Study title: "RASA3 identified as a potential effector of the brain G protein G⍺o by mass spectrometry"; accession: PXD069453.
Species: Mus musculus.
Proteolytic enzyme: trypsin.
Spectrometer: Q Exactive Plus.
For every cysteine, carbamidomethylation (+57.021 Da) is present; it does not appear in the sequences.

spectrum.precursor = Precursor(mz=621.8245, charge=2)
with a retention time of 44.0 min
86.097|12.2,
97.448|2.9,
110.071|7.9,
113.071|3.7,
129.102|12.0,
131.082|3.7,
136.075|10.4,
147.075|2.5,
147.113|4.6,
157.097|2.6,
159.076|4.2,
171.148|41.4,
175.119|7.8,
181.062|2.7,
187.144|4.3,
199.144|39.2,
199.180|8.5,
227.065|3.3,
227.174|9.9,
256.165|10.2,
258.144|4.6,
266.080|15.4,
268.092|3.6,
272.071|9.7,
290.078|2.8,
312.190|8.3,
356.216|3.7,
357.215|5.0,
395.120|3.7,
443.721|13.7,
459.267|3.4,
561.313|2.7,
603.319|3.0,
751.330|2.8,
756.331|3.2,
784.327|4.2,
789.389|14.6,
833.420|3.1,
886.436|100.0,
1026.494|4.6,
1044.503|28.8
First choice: VVGTPGGSEVGQR - 99%
Theoretical neutral mass: 1241.6364 Da; Precursor mass error: -1.6 ppm; Share of listed intensity explained: 68%; Bonds covered: 6 of 12; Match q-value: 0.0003; Protein match: Amyloid-beta A4 precursor protein-binding family A member 1 (Apba1, B2RUJ5); Position in protein: 330-342; Order taken from the database: G6-E9, V10-Q12
Assigned peaks:
175.12	y1 +R
459.27	y4 +VGQ
789.39	y8
886.44	y9 +P
443.72	y9++
1044.50	y11 +GT
199.14	b2 +VV
256.17	b3 +G
357.22	b4 +T
1026.49	y11-H2O
171.15	a2
129.10	int VG-CO
131.08	int GT-CO
157.10	int VG
159.08	int GT
258.14	int VGT